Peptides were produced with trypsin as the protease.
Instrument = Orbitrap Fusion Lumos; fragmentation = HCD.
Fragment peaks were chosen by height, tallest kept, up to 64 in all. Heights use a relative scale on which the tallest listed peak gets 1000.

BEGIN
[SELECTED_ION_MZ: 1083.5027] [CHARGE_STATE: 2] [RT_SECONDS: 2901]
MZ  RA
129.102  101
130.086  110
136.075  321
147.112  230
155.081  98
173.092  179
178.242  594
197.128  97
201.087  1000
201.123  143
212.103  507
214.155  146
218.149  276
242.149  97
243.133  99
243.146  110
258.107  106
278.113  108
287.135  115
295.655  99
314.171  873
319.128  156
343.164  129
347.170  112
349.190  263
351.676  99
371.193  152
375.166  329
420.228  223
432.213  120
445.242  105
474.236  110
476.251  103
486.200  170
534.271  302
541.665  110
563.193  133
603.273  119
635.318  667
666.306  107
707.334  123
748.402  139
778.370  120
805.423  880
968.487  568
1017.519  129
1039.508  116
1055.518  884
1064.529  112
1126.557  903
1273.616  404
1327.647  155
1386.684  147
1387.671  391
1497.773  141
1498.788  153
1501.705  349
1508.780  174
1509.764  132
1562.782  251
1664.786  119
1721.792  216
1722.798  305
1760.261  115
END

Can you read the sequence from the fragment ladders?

The precursor at m/z 1083.5027 with charge 2+ has a neutral mass of 2164.991 Da.

y series, read from the C-terminus, starting from water plus a proton (19.018):
y1 147.112: +128.094 = K
y2 218.149: +71.037 = A
y3 349.190: +131.041 = M
y4 420.228: +71.038 = A
y5 534.271: +114.043 = N
y6 635.318: +101.047 = T
y7 748.402: +113.084 = L/I
y8 805.423: +57.021 = G
y9 968.487: +163.064 = Y
y10 1055.518: +87.031 = S
y11 1126.557: +71.039 = A
y12 1273.616: +147.059 = F
y13 1387.671: +114.055 = N
y14 1501.705: +114.034 = N
y15 1664.786: +163.081 = Y
y16 1721.792: +57.006 = G
Step from the final y ion to the whole peptide (MH+): 444.21 = an unresolved gap

b ladder from the N-terminus, baseline proton = 1.007:
b2 201.087: +200.080 = tentatively A + E, order unknown
b3 314.171: +113.084 = L/I

The complement of y 1721.792 lies 131.04 from b 314.171: M

Reading, N- to C-terminus: [gap 200.080]LMGYNNFASYGLTNAMAK (unresolved stretches are given as masses). I and L are not distinguished.

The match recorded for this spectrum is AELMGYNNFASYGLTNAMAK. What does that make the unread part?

200.080: AE, 200.080 by calculation
Its calculated mass is 2164.992 Da, and the precursor gives 2164.991.

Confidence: very high, 99%
Peak assignments: {"y1-H2O": 129.102, "y1-NH3": 130.086, "Y immonium": 136.075, "y1": 147.112, "a2": 173.092, "b2": 201.087, "y2-NH3": 201.123, "y2": 218.149, "internal-EL": 243.133, "internal-YN": 278.113, "internal-TNA": 287.135, "b3": 314.171, "y3": 349.190, "y4": 420.228, "y5": 534.271, "y6": 635.318, "y7": 748.402, "y8": 805.423, "y9": 968.487, "y10": 1055.518, "y11": 1126.557, "y12": 1273.616, "y13": 1387.671, "y14": 1501.705, "y15": 1664.786, "y16": 1721.792, "y16 iso1": 1722.798}